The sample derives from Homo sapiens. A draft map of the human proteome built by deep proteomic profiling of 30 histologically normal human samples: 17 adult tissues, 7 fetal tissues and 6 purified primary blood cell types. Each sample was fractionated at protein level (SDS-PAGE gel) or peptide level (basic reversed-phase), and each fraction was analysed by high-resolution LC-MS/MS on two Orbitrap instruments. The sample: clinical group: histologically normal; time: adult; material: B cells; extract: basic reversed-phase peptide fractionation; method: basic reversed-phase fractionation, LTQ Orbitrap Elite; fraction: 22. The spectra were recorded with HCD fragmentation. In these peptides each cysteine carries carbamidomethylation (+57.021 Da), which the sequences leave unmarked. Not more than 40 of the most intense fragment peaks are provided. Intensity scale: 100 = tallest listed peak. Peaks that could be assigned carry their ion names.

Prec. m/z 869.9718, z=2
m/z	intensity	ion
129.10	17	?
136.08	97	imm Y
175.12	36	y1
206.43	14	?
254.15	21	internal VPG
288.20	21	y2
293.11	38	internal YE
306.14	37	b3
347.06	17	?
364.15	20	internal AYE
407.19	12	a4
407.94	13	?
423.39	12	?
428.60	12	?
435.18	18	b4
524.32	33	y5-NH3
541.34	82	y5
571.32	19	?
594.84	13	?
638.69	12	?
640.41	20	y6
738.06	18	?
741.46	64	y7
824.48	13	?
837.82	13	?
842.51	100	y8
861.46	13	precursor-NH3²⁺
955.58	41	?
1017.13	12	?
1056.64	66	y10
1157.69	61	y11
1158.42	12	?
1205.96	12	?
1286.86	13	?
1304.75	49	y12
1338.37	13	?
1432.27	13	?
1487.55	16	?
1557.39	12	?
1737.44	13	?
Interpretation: AAYEFTTLTTVPGVIR (very high, 99%)
Elemental formula: C80H127N19O24
Calculated monoisotopic mass: 1737.9301 Da
Mass error: -0.6 ppm
Bond coverage: 10 of 15
Residues the ladder does not order: A1-Y3, T7-L8, P12-V14